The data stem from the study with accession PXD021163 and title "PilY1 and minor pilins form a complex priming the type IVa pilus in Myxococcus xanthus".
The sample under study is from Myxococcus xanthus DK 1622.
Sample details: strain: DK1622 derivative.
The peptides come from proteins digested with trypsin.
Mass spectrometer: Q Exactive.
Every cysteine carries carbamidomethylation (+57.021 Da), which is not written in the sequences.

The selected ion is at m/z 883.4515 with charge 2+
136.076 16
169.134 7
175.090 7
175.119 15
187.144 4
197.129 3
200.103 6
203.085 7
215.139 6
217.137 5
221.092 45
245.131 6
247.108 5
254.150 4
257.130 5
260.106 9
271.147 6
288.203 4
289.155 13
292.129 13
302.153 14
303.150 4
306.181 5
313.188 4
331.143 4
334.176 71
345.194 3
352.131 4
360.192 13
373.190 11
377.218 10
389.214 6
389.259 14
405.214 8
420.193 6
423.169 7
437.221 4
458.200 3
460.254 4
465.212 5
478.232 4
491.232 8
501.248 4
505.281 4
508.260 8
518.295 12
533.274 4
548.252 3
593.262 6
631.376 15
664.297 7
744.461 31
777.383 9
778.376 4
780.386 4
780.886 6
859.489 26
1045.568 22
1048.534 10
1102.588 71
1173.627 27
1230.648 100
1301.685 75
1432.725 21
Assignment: YGLMAGAGWDILETLR, almost certain, 99%
Formula: C80H124N20O23S; Theoretical neutral mass: 1764.8869 Da; Intensity explained: 75%; Bond coverage: 13 of 15; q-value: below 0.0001; Protein match: DUF1302 domain-containing protein (MXAN_2659, Q1D8Z5); Location: 207-222
Ions assigned: 136.076 -> immonium Y, 175.090 -> internal MA-CO, 175.119 -> y1, 187.144 -> internal TL-CO, 197.129 -> internal TL-H2O, 200.103 -> internal AGA, 203.085 -> internal MA, 215.139 -> internal TL, 217.137 -> internal LM-CO, 221.092 -> b2, 245.131 -> internal LM, 260.106 -> internal MAG, 288.203 -> y2, 302.153 -> internal GLM, 306.181 -> a3, 331.143 -> internal MAGA, 334.176 -> b3, 373.190 -> internal GLMA, 437.221 -> a4, 465.212 -> b4, 518.295 -> y4, 631.376 -> y5, 744.461 -> y6, 859.489 -> y7, 1045.568 -> y8, 1102.588 -> y9, 1173.627 -> y10, 1230.648 -> y11, 1301.685 -> y12, 1432.725 -> y13